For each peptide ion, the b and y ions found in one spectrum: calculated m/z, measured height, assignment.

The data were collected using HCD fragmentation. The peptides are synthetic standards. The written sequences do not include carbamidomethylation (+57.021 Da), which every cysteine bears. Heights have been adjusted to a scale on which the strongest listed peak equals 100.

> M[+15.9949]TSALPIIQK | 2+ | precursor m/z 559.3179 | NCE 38
147.1128 14 y1
249.0903 41 b2
275.1714 28 y2
299.6998 7 y5^2
336.1224 3 b3
388.2554 40 y3
407.1595 8 b4
501.3395 6 y4
520.2436 4 b5
598.3923 100 y5
617.2963 2 b6
711.4763 15 y6
730.3804 2 b7
782.5134 11 y7
869.5455 19 y8
970.5931 4 y9

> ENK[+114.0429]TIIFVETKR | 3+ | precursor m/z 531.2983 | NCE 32
175.1190 14 y1
202.6344 2 y3^2
244.0928 1 b2
267.1557 2 y4^2
303.2139 5 y2
316.6899 14 y5^2
390.2242 22 y6^2
404.2616 23 y3
407.2269 1 b6^2
446.7662 10 y7^2
486.2307 4 b3
503.3082 4 y8^2
533.3042 80 y4
553.8320 6 y9^2
587.2784 2 b4
632.3726 73 y5
674.9010 6 y10^2
700.3624 10 b5
731.9225 2 y11^2
779.4410 100 y6
813.4465 6 b6
892.5251 28 y7
960.5149 4 b7
1005.6091 4 y8
1106.6569 3 y9

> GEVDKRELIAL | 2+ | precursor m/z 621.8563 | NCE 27
132.1019 10 y1
187.0713 29 b2
203.1390 23 y2
286.1397 8 b3
316.2231 5 y3
401.1667 8 b4
407.7063 3 b7^2
421.7766 13 y7^2
464.2484 25 b8^2
479.2900 7 y8^2
520.7904 100 b9^2
528.8242 30 y9^2
556.3090 83 b10^2
593.3455 5 y10^2
685.3628 2 b6
714.4509 7 y6
814.4053 4 b7
842.5458 12 y7
927.4894 14 b8
957.5728 12 y8
1040.5735 15 b9
1056.6411 4 y9
1111.6106 4 b10

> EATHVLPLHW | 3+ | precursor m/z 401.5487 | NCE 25
205.0972 3 y1
276.6501 24 y4^2
342.1561 47 y2
439.1936 3 b4
451.2558 6 y7^2
455.2401 11 y3
501.7796 8 y8^2
537.2982 4 y9^2
538.2620 4 b5
552.2929 100 y4
665.3770 4 y5
764.4454 3 y6

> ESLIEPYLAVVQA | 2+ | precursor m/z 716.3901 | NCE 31
217.0819 18 b2
218.1135 100 y2
317.1819 44 y3
330.1660 53 b3
416.2504 5 y4
443.2500 19 b4
487.2875 5 y5
572.2926 20 b5
832.4087 26 b7
860.4876 15 y8
945.4928 25 b8
1016.5299 56 b9
1115.5983 22 b10

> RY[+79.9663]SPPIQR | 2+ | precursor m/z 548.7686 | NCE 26
175.1190 100 y1
292.6151 8 b4^2
303.1775 34 y2
341.1414 15 b5^2
397.6835 11 b6^2
400.1381 12 b2
461.7128 9 b7^2
487.1701 42 b3
513.3143 12 y4
584.2228 8 b4
610.3671 42 y5
681.2756 4 b5
697.3992 10 y6
794.3597 91 b6
922.4183 85 b7
940.4288 24 y7

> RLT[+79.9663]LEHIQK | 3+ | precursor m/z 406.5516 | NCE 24
147.1128 44 y1
263.1608 83 y4^2
270.1924 100 b2
275.1714 22 y2
327.6821 9 y5^2
384.2242 23 y6^2
388.2554 63 y3
415.6996 38 b6^2
451.2065 5 b3
472.2417 13 b7^2
525.3143 58 y4
536.2710 18 b8^2
564.2905 7 b4
654.3569 20 y5
693.3331 21 b5
767.4410 4 y6
830.3920 19 b6

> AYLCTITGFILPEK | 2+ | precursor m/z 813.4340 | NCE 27
147.1128 6 y1
235.1077 61 b2
276.1554 4 y2
348.1918 26 b3
373.2082 100 y3
486.2922 29 y4
508.2224 5 b4
599.3763 7 y5
609.2701 6 b5
639.8417 8 y11^2
696.3838 6 y12^2
722.3542 4 b6
746.4447 8 y6
803.4662 30 y7
823.4019 3 b7
904.5139 59 y8
1017.5979 28 y9
1027.4917 4 b9
1118.6456 45 y10
1140.5758 5 b10
1253.6599 2 b11
1278.6763 39 y11
1391.7603 11 y12

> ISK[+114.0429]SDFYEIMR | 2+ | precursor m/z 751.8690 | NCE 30
175.1190 10 y1
201.1234 7 b2
306.1594 12 y2
419.2435 11 y3
443.2613 8 b3
548.2861 14 y4
651.8110 34 y9^2
695.3270 43 y10^2
711.3494 18 y5
858.4178 23 y6
973.4448 33 y7
1060.4768 100 y8
1084.4945 3 b8
1302.6147 9 y9
1389.6467 8 y10

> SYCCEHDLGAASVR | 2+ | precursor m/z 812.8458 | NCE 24
175.1190 15 y1
274.1874 6 y2
361.2194 14 y3
411.1333 14 b3
432.2565 16 y4
503.2936 5 y5
560.3151 31 y6
571.1639 5 b4
607.7828 8 y11^2
673.3992 33 y7
676.2557 5 b12^2
687.7981 100 y12^2
700.2065 4 b5
769.3298 17 y13^2
788.4261 39 y8
837.2654 19 b6
925.4850 48 y9
952.2924 28 b7
1054.5276 20 y10
1065.3765 24 b8
1122.3979 7 b9
1193.4351 8 b10
1214.5582 18 y11
1264.4722 10 b11
1374.5889 9 y12
1450.5726 6 b13